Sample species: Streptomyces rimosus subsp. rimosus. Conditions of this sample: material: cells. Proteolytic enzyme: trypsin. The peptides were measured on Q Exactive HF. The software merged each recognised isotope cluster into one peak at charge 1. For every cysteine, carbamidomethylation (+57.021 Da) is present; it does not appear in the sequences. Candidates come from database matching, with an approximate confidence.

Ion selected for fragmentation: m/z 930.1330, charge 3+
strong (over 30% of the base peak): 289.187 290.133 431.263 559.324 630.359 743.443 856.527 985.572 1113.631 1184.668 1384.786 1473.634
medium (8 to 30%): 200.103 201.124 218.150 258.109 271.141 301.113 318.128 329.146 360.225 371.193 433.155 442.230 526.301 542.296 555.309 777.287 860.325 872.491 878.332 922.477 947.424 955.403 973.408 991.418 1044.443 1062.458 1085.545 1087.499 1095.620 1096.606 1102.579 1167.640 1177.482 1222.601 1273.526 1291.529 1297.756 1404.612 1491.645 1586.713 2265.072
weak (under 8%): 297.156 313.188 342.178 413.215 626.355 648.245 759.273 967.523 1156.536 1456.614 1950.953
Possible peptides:
- MWDGSAETLADNLSIAQELLAQAAAAK (confidence 99%)
Monoisotopic mass: 2787.3749 Da | Precursor error: +0.8 ppm | Cleavages seen: 22 of 26 | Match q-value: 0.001 | Species: Streptomyces rimosus | Order not fixed by the main ion series: M1-W2, G4-A6, A26-K27
Fragment ions: y7 at 630.359, y12 at 1184.668, y8 at 743.443, y9 at 856.527, y10 at 985.572, y11 at 1113.631, b14-H2O at 1473.634, y6 at 559.324, y3 at 289.187, a2 at 290.133, y5 at 431.263, y14 at 1384.786, b13 at 1404.612, b9-H2O at 973.408, y4 at 360.225, int. AQ at 200.103, y11-NH3 at 1096.606, b2 at 318.128, b9 at 991.418, y2 at 218.150, b12 at 1291.529, int. AQE at 329.146, b7 at 777.287, b8-H2O at 860.325, b11 at 1177.482, y13 at 1297.756, int. QE at 258.109, b10 at 1062.458, b8 at 878.332, y11-H2O at 1095.620, y6-NH3 at 542.296, b3 at 433.155, b14 at 1491.645, int. ADN at 301.113, int. IAQE at 442.230, y12-NH3 at 1167.640, b15-H2O at 1586.713, b10-H2O at 1044.443, b12-H2O at 1273.526, y2-NH3 at 201.124, int. QEL at 371.193, int. AQA at 271.141, b6 at 648.245, int. AQAA at 342.178, int. IAQ at 313.188, b7-H2O at 759.273